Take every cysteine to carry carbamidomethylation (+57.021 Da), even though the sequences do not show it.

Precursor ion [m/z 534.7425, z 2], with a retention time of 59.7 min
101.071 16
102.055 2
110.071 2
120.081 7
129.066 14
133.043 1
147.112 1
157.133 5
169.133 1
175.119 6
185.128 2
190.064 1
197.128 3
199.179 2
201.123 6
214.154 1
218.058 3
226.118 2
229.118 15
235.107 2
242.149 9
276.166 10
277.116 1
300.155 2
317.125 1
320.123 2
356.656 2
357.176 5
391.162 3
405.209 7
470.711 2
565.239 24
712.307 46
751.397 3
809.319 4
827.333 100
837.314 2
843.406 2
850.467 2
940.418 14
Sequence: GAIDFCETR
Estimated confidence: 0.99
Alternatives: none in contention
Modified residues: only the fixed ones; Calculated monoisotopic mass: 1067.4706 Da; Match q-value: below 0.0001
Peak assignments:
101.071 16 a2
102.055 2 imm(E)
110.071 2 ?
120.081 7 imm(F)
129.066 14 b2
133.043 1 imm(C(cam))
147.112 1 ?
157.133 5 internal AI-CO
169.133 1 ?
175.119 6 y1
185.128 2 internal AI
190.064 1 ?
197.128 3 ?
199.179 2 ?
201.123 6 internal ID-CO
214.154 1 a3
218.058 3 ?
226.118 2 ?
229.118 15 internal ID
235.107 2 ?
242.149 9 b3
276.166 10 y2
277.116 1 ?
300.155 2 internal AID
317.125 1 ?
320.123 2 ?
356.656 2 y5 2+
357.176 5 b4
391.162 3 ?
405.209 7 y3
470.711 2 y7 2+
565.239 24 y4
712.307 46 y5
751.397 3 ?
809.319 4 y6-H2O
827.333 100 y6
837.314 2 ?
843.406 2 ?
850.467 2 ?
940.418 14 y7

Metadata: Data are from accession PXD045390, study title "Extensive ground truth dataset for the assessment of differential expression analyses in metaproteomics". Proteins were digested with trypsin. MS2 spectra: HCD, acquired on Orbitrap Exploris 480.